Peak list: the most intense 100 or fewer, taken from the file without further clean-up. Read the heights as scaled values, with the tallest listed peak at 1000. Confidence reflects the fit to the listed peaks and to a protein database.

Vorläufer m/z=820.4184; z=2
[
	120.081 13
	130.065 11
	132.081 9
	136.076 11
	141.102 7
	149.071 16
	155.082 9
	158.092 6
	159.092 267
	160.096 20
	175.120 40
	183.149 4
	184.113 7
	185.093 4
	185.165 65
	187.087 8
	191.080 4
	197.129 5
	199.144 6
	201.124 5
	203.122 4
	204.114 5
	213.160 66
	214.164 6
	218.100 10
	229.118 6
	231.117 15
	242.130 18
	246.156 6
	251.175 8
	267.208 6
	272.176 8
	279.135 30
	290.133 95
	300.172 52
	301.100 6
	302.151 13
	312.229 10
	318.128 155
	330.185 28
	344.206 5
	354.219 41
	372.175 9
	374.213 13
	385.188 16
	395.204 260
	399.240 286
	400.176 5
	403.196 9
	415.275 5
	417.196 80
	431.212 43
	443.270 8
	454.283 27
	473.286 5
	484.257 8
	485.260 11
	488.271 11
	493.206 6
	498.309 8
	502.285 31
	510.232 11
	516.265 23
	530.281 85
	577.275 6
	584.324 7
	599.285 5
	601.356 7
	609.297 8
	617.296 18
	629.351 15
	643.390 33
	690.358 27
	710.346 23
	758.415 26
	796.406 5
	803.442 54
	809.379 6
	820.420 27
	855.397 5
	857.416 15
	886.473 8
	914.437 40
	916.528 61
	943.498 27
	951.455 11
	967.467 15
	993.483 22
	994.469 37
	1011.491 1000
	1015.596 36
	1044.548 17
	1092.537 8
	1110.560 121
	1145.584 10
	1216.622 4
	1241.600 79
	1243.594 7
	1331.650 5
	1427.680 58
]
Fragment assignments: 175.120 (y1 +R); 395.204 (y3 +GY); 510.232 (y4 +D); 609.297 (y5 +V); 710.346 (y6 +T); 857.416 (y7 +F); 914.437 (y8 +G); 1011.491 (y9 +P); 1110.560 (y10 +V); 1241.600 (y11 +M); 1427.680 (y12 +W); 213.160 (b2 +VI); 399.240 (b3 +W); 530.281 (b4 +M); 629.351 (b5 +V); 158.092 (y1-NH3); 493.206 (y4-NH3); 993.483 (y9-H2O); 994.469 (y9-NH3); 185.165 (a2); 502.285 (a4); 601.356 (a5); 820.420 (precursor(2+)); 155.082 (PG internal); 197.129 (VP internal); 201.124 (TV internal); 203.122 (MV-CO internal); 231.117 (MV internal); 272.176 (IW-CO internal); 290.133 (WM-CO internal); 300.172 (IW internal); 302.151 (PGF internal); 318.128 (WM internal); 385.188 (MVPG internal); 403.196 (PGFT internal); 417.196 (WMV internal); 431.212 (IWM internal); 617.296 (PGFTVD internal); 120.081 (F immonium); 136.076 (Y immonium); 159.092 (W immonium); 160.096 (W immonium M+1); 214.164 (b2 M+1)
Best match: VIWMVPGFTVDGYR
How sure: 99%
Other candidates: nothing close
Mods: none
Chemical formula: C78H114N18O19S
Theoretical neutral mass: 1638.8228 Da
Cleavages seen: 11 of 13
Protein: Methyltransferase type 11 domain-containing protein (SRIMR7_18250, A0ABY3Z2W7)
Precursor neutral mass: 1638.822 Da
Residues the ladder does not order: V1-I2, G12-Y13

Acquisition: The sample analysed here came from Streptomyces rimosus subsp. rimosus. Proteins were cut into peptides with trypsin. Acquisition instrument: Q Exactive HF. The software merged each recognised isotope cluster into one peak at charge 1.